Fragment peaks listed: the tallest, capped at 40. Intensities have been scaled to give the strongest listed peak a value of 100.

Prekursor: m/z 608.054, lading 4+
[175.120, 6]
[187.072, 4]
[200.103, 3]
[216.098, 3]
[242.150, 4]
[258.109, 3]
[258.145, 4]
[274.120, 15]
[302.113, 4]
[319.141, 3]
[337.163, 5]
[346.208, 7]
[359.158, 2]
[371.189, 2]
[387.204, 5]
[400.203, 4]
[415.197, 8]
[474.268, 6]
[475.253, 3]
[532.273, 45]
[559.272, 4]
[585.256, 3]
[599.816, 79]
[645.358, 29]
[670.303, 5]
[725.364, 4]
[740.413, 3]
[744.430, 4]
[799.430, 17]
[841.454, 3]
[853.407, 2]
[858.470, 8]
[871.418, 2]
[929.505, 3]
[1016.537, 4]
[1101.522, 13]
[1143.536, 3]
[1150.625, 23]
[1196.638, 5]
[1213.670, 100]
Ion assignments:
y3 +AQK 346.208
y4 +E 475.253
y5 +G 532.273
y6 +L 645.358
y7 +V 744.430
y8 +N 858.470
y9 +A 929.505
y10 +S 1016.537
b3 +N(-nh3)GF 302.113
b4 +I 415.197
b10 1101.522
y2-NH3 258.145
b7-H2O 725.364
a3 274.120
a4 387.204
internal-GEA 258.109
internal-KDD 359.158
What it could be:
  N(-nh3)GFIQSLKDDPSQSANVLGEAQK - 20%
  NGFIQ(-nh3)SLKDDPSQSANVLGEAQK - 15%
  none of these - 65%
Same sequence; the site is what is uncertain.
Precursor neutral mass: 2428.187 Da

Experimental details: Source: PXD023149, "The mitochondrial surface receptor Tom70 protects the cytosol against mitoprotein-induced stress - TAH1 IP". In terms of species, the sample is from Saccharomyces cerevisiae. The sample: material: cell lysate; extract: GFP-Trap immunoprecipitate. Protein digestion was performed with trypsin. The instrument in this experiment was Q Exactive HF. These are deconvoluted peaks, so an ion of higher charge, the precursor included, can appear at its 1+ m/z.